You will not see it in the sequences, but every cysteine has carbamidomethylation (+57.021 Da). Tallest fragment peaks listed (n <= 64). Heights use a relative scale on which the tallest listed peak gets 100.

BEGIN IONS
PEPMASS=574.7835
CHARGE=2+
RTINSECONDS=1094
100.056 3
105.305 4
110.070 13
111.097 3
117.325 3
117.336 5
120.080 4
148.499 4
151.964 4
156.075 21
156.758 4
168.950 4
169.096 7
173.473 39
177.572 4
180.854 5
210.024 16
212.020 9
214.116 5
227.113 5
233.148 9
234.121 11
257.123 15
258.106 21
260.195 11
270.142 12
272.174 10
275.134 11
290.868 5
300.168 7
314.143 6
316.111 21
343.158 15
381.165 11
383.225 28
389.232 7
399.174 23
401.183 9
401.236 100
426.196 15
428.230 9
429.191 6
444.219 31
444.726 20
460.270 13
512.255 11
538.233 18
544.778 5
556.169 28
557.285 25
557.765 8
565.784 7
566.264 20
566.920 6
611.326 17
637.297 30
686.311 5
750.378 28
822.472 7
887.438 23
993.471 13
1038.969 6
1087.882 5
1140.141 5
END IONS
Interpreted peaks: Imm-H 110.070 | Imm-F 120.080 | y1+ 156.075 | y2+ 227.113 | a2+ 234.121 | y3+ 314.143 | b3-H2O+ 381.165 | b3+ 399.174 | y8++ 444.219 | b4+ 512.255 | y5+ 538.233 | prec-NH3++ 566.264 | b5+ 611.326 | y6+ 637.297 | y7+ 750.378 | y8+ 887.438 | b9+ 993.471
Candidate: NFHLVHSSAH
Estimated confidence: 0.99
Other contenders: none
Precursor error: +0.1 ppm | Explained intensity: 33% | Bonds covered: 7 of 9 | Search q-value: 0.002 | Protein's organism: Schizosaccharomyces japonicus | Cleavage: one end was not made by the enzyme | Residues whose order the peaks leave open: N1-F2, H6-S7

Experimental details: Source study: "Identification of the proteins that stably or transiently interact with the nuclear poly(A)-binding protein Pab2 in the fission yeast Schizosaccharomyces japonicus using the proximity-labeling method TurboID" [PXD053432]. Material from Schizosaccharomyces japonicus was analysed. The sample was digested using trypsin. Instrument: Orbitrap Fusion (fragmentation by HCD).